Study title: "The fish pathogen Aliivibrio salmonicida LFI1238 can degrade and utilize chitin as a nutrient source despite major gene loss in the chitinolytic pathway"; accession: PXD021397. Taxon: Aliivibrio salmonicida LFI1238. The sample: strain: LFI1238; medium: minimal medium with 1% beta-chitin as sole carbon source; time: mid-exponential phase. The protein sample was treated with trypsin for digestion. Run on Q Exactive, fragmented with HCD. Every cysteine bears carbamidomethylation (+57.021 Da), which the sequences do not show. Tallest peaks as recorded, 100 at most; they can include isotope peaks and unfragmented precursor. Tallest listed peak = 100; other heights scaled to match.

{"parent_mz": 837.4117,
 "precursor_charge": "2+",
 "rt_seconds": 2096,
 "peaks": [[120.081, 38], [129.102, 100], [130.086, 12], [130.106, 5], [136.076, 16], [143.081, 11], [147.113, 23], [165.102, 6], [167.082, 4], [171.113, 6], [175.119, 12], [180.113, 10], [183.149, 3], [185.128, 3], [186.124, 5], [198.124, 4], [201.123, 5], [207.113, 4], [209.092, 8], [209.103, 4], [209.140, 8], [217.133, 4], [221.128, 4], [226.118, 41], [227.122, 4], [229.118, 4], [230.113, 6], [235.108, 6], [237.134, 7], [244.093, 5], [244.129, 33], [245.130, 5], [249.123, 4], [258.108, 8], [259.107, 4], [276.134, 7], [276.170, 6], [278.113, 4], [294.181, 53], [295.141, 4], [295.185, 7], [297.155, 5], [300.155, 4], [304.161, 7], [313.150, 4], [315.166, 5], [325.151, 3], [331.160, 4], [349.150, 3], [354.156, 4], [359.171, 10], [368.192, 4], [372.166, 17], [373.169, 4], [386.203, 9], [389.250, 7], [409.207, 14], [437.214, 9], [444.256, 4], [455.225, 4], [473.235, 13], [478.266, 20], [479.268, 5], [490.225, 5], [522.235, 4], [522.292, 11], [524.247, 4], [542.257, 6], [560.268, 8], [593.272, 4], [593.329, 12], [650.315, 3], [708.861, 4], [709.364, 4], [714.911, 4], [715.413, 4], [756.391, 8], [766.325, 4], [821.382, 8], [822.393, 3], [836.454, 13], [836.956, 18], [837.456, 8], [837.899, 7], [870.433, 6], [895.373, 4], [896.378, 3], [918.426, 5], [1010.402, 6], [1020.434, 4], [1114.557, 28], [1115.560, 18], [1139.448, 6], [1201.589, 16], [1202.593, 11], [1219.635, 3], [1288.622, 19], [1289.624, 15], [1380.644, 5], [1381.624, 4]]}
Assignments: imm(F) = 120.081, y1-H2O = 129.102, y1-NH3 = 130.086, y1-H2O 13C = 130.106, imm(Y) = 136.076, b2 = 143.081, y1 = 147.113, a3 = 230.113, b3 = 258.108, y2-H2O = 276.170, y2 = 294.181, y2 13C = 295.185, internal-ALD = 300.155, internal-DKS-H2O = 313.150, internal-ADK = 315.166, internal-DKS = 331.160, internal-NYA = 349.150, internal-PFN = 359.171, b4-H2O = 368.192, b4 = 386.203, y3 = 409.207, b5-H2O = 455.225, b5 = 473.235, internal-PFNY = 522.235, y4 = 522.292, b6-H2O = 542.257, b6 = 560.268, internal-PFNYA = 593.272, y5 = 593.329, y12++ = 708.861, y12++ 13C = 709.364, y6 = 756.391, y7 = 870.433, b9 = 918.426, y9 = 1114.557, y9 13C = 1115.560, y10 = 1201.589, y10 13C = 1202.593, y11 = 1288.622, y11 13C = 1289.624, b13 = 1380.644
Best match: AADKSSPFNYALDFK [confident]
Error: -0.5 ppm | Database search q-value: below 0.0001 | Species: Aliivibrio salmonicida | Observed mass: 1672.809 Da | Residues whose order the peaks leave open: P7-F8